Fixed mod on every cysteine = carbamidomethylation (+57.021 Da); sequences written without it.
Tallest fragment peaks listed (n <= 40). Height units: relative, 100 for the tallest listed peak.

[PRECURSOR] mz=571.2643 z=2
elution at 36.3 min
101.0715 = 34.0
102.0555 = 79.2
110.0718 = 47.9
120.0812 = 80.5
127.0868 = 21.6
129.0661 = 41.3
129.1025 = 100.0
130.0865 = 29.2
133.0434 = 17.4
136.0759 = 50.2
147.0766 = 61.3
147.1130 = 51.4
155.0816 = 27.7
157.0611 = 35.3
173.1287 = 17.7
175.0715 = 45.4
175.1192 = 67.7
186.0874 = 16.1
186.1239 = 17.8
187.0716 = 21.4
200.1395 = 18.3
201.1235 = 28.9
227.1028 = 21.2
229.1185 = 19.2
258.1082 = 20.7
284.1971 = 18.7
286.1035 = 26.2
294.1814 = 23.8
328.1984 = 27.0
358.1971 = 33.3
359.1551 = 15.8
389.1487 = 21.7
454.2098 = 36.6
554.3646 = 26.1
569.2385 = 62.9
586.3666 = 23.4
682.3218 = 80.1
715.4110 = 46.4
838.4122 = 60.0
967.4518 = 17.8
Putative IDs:
  SSEGVIDCFK - 99%
PTMs: only the fixed ones; Calculated monoisotopic mass: 1140.5121 Da; Matched intensity: 60%; Bonds covered: 7 of 9; Observed mass: 1140.514 Da; Termini: one end was not made by the enzyme; Residues the ladder does not order: G4-V5
Peak assignments: 147.1130 (y1), 294.1814 (y2), 454.2098 (y3), 569.2385 (y4), 682.3218 (y5), 838.4122 (y7), 967.4518 (y8), 175.0715 (b2), 129.1025 (y1-H2O), 130.0865 (y1-NH3), 157.0611 (b2-H2O), 286.1035 (b3-H2O), 147.0766 (a2), 187.0716 (int(EG)), 201.1235 (int(ID-CO)), 229.1185 (int(ID)), 389.1487 (int(IDC)), 102.0555 (imm(E)), 120.0812 (imm(F)), 133.0434 (imm(C(cam)))

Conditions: Sampled organism(s): Actinia fragacea. The sample: extract: SDT buffer protein extract, trypsin digest. Digestion of the proteins employed trypsin. Note that the data were acquired on Q Exactive HF with HCD fragmentation.